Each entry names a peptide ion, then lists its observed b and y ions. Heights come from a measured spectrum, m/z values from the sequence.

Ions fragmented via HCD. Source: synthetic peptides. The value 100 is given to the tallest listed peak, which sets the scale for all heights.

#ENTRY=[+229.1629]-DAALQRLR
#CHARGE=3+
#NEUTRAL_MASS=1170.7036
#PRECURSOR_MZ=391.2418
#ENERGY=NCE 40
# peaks
175.119 60% y1
222.656 3% y3^2
286.685 4% y4^2
288.203 23% y2
343.227 5% y5^2
345.197 52% b1
378.746 8% y6^2
414.264 64% y7^2
416.234 98% b2
442.761 11% b6^2
444.304 2% y3
487.271 100% b3
572.363 7% y4
600.355 12% b4
685.447 2% y5
728.414 3% b5
827.521 1% y7
END

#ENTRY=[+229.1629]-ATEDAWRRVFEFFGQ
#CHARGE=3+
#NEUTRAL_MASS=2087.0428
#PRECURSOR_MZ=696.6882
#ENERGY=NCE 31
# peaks
147.076 15% y1
204.098 12% y2
301.207 2% b1
351.166 3% y3
402.255 2% b2
498.235 2% y4
530.275 1% b7^2
531.298 15% b3
608.325 4% b8^2
646.325 61% b4
686.352 1% y10^2
717.362 2% b5
721.870 100% y11^2
779.383 11% y12^2
795.915 3% b11^2
869.449 3% b12^2
894.429 2% y14^2
942.983 2% b13^2
971.494 4% b14^2
END

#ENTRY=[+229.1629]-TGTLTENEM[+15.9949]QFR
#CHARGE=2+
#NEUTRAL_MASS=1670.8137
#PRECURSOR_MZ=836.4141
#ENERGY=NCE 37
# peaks
175.119 97% y1
322.187 29% y2
331.218 77% b1
388.239 40% b2
450.246 38% y3
489.287 90% b3
597.281 8% y4
602.371 97% b4
703.419 73% b5
832.461 100% b6
840.367 9% y6
946.504 75% b7
1070.457 6% y8
1075.547 95% b8
1183.541 5% y9
1222.582 6% b9
1341.610 6% y11
1350.641 3% b10
END

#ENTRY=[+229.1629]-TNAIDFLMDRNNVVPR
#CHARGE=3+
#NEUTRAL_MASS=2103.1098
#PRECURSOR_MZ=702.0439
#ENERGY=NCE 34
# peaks
175.119 16% y1
272.172 25% y2
331.218 7% b1
371.240 8% y3
427.751 70% y7^2
445.261 5% b2
470.309 4% y4
485.265 2% y8^2
516.298 11% b3
550.785 2% y9^2
584.352 4% y5
607.327 2% y10^2
629.382 6% b4
680.861 100% y11^2
698.394 7% y6
703.869 3% b10^2
738.375 2% y12^2
744.409 45% b5
760.890 2% b11^2
794.917 2% y13^2
817.912 11% b12^2
830.435 2% y14^2
867.446 13% b13^2
887.457 5% y15^2
891.477 7% b6
916.980 12% b14^2
965.506 3% b15^2
1004.561 3% b7
1250.629 4% b9
END

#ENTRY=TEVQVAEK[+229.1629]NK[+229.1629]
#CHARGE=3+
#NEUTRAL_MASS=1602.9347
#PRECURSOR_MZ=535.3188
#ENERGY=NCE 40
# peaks
231.098 100% b2
330.166 13% b3
376.276 26% y1
424.292 22% y3^2
458.225 4% b4
488.813 28% y4^2
490.319 20% y2
524.332 100% y5^2
573.866 79% y6^2
637.895 36% y7^2
687.429 21% y8^2
847.577 3% y3
976.619 4% y4
1047.656 6% y5
1146.725 4% y6
END

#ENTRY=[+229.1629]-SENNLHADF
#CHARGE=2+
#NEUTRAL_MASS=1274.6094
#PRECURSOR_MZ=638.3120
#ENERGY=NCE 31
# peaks
166.086 3% y1
281.113 1% y2
317.202 2% b1
446.245 4% b2
462.740 36% b6^2
489.209 10% y4
498.259 13% b7^2
555.773 32% b8^2
560.288 11% b3
674.331 60% b4
787.415 100% b5
924.474 4% b6
END

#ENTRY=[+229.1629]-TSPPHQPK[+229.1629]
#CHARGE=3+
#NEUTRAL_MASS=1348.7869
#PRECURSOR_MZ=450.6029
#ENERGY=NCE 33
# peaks
237.168 9% y2^2
375.211 26% b5^2
376.276 20% y1
418.250 16% b2
439.240 29% b6^2
466.779 6% y6^2
473.328 100% y2
601.387 6% y3
738.446 3% y4
749.414 21% b5
END